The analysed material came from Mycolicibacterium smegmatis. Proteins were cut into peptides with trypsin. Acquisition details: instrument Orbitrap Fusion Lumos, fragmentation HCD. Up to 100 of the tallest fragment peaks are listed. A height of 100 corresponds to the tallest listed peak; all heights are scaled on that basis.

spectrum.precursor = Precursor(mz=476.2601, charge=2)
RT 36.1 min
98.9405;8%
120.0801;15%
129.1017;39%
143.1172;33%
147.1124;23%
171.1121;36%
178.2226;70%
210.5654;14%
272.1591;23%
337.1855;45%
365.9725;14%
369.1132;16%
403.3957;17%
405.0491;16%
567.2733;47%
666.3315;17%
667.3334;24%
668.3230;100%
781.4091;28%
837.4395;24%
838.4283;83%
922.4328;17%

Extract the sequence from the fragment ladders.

A precursor at m/z 476.2601 with charge 2+ means a neutral mass of 950.506 Da.

Here is the y series, read from the C-terminus and starting from water plus a proton (19.018):
y1 147.1124: +128.0946 = K
y2 337.1855: +190.0731 = W(+3.99)
y4 567.2733: +230.0878 = possibly E + T
y5 668.3230: +101.0497 = T
y6 781.4091: +113.0861 = L/I
y7 838.4283: +57.0192 = G
Intact peptide (MH+) less the final y ion: 113.08 = L/I

Sequence with mass gaps: LGLT[gap 230.0878]W[+3.9949]K. L is written for L/I.

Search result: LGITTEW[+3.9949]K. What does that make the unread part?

230.0878 = TE (calculated 230.090)
The peptide's calculated mass is 950.507 Da.

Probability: 0.90
Ions assigned:
- y1-H2O, 129.1017
- a2, 143.1172
- y1, 147.1124
- b2, 171.1121
- internal GIT, 272.1591
- y2, 337.1855
- y4, 567.2733
- y5, 668.3230
- y6, 781.4091
- y7, 838.4283